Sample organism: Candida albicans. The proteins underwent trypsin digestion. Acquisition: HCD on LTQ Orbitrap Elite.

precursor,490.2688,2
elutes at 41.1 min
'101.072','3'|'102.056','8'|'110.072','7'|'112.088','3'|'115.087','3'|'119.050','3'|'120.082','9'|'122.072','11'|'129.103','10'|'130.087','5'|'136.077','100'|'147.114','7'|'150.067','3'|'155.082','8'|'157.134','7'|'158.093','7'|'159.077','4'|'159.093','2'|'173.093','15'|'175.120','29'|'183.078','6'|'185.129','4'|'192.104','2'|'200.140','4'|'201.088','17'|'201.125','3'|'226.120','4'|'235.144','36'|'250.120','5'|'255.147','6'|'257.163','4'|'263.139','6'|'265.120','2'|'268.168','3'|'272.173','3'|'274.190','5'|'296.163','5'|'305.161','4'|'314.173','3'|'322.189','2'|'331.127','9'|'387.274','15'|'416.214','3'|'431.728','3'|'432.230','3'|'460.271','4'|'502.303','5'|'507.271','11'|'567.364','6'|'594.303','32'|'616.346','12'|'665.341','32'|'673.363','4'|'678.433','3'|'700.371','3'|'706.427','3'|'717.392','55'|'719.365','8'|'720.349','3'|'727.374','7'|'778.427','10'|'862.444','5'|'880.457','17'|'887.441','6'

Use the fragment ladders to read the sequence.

The neutral mass is 978.523 Da for the 2+ precursor at m/z 490.2688.

Here is the y series, read from the C-terminus and starting from water plus a proton (19.018):
y1 175.120: +156.102 = R
y2 274.190: +99.070 = V
y3 387.274: +113.084 = L/I
y4 502.303: +115.029 = D
y5 616.346: +114.043 = N
y6 717.392: +101.046 = T
y7 880.457: +163.065 = Y
Between the last y ion and the whole peptide (MH+): 99.07 = V

Peptide matched to the spectrum: VYTNDIVR, computed mass 978.513 Da. The mass differences alone cannot distinguish L from I.

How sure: firm
Annotated peaks:
112.088  imm(R-NH3)
136.077  imm(Y)
158.093  y1-NH3
175.120  y1
235.144  a2
257.163  y2-NH3
263.139  b2
265.120  internal YT
274.190  y2
331.127  internal TND
387.274  y3
431.728  y7-H2O 2+
432.230  y7-H2O 2+ iso1
502.303  y4
616.346  y5
700.371  y6-NH3
717.392  y6
862.444  y7-H2O
880.457  y7